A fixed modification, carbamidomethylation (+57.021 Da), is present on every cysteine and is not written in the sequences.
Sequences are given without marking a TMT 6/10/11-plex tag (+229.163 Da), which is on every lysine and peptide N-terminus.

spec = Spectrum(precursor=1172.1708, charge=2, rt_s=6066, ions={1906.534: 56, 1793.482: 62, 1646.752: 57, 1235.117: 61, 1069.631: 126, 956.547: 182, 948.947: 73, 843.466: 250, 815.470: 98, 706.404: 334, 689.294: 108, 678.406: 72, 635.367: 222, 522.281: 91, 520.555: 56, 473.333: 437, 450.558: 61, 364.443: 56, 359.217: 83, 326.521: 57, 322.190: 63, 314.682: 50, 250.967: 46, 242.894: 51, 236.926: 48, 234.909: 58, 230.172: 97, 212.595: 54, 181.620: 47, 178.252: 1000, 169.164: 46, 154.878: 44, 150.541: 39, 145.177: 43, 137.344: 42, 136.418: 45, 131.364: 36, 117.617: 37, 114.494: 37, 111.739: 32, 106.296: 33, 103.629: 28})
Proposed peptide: EYLAHLIPEGGYNAIPK - 99%
Mass error: +9.8 ppm | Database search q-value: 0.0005 | Protein's organism: Desulfitobacterium hafniense | Residues whose order the peaks leave open: P8-I15, P16-K17
Peak assignments:
230.172  whole tag
322.190  internal LAH
359.217  b1
473.333  y2
522.281  b2
635.367  b3
678.406  a4
706.404  b4
815.470  a5
843.466  b5
956.547  b6
1069.631  b7

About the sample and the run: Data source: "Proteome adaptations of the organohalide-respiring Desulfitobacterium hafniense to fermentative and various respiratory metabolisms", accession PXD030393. The sample originates from Desulfitobacterium hafniense DCB-2. Experimental condition: strain: DCB-2; material: cells; extract: OFF-Gel peptide fraction; fraction: 05. Digestion: trypsin. Data were collected with HCD fragmentation on Orbitrap Fusion Lumos.